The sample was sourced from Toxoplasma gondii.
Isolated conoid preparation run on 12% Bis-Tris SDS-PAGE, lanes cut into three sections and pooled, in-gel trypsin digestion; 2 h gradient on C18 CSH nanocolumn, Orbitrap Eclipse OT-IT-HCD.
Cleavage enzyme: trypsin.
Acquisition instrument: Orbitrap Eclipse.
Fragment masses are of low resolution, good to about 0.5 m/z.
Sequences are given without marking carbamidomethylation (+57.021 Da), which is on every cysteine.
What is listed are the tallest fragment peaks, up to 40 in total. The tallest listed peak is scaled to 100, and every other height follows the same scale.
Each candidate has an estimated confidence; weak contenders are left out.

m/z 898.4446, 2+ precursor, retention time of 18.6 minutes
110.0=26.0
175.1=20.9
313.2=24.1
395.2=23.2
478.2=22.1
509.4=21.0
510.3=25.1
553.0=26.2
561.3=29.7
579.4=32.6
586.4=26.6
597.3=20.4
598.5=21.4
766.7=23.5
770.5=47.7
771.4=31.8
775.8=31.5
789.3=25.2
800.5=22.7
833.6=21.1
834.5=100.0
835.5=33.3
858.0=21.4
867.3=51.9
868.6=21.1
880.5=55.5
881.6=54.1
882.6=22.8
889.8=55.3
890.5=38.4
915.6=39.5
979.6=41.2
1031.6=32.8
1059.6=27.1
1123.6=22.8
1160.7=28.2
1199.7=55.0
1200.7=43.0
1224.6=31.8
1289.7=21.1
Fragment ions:
  1031.6 y11
  1199.7 y13 +PA
  395.2 b4
  597.3 b6 +TT
  478.2 b5-H2O
  1059.6 b12-H2O
  789.3 y8-NH3 or y17-H2O^2
  889.8 prec-H2O^2
  110.0 immonium H
  1200.7 y13 M+1
Possible identities:
  EAGHTTPAPAGSATQ(deam)AVTK, tentative